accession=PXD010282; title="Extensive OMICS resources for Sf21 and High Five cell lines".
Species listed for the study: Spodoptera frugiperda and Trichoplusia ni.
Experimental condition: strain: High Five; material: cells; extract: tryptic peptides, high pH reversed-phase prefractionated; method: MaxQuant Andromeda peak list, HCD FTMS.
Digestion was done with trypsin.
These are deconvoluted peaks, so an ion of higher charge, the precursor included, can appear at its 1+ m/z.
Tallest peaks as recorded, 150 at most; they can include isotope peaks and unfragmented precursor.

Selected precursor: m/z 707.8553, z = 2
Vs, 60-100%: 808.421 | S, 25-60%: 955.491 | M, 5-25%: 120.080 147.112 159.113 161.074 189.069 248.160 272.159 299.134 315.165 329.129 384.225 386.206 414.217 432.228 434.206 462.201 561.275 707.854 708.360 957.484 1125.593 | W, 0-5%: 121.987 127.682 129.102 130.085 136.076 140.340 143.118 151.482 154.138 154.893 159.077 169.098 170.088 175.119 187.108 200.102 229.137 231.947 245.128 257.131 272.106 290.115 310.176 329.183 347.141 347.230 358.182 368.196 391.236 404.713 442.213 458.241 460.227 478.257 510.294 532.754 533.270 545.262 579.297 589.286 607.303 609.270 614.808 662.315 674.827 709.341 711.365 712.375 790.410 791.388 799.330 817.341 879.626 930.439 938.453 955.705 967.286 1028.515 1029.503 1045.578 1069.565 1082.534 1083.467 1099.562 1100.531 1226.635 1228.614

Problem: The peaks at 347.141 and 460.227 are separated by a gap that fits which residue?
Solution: A difference of 113.086 is observed; it matches leucine or isoleucine (L/I), residue mass 113.084.

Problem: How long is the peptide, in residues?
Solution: 13 amino acid residues.

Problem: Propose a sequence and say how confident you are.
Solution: GMTGLFPSNYVTK [99%]

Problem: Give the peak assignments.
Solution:
imm(F): 120.080
y1-H2O: 129.102
y1-NH3: 130.085
imm(Y): 136.076
y1: 147.112
int TG: 159.077
a2: 161.074
b2: 189.069
int FP: 245.128
y2: 248.160
b3-H2O: 272.106
int TGL: 272.159
b3: 290.115
int PSN: 299.134
b4-H2O: 329.129
b4: 347.141
y3: 347.230
y7++: 404.713
a5: 432.228
b5-H2O: 442.213
b5: 460.227
int PSNY: 462.201
y8++: 478.257
y4: 510.294
b6-H2O: 589.286
y5-NH3: 607.303
int PSNYVT: 662.315
p++: 707.854
p++ iso1: 708.360
y6: 711.365
y7-H2O: 790.410
b8: 791.388
y7: 808.421
y8-NH3: 938.453
y8: 955.491
y10: 1125.593
y11: 1226.635

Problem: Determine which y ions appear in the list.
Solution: y1, y2, y3, y4, y6, y7, y8, y10 and y11.

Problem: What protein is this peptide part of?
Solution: Intersectin-2-like isoform X1 (LOC118280928, A0A9R0E0C9, Spodoptera frugiperda), residues 1156 to 1168; number of other genes with the same peptide: 3.

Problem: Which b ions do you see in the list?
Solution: b2, b3, b4, b5 and b8.

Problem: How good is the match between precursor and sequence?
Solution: The calculated m/z comes out at 707.8554, for an error of -0.1 ppm.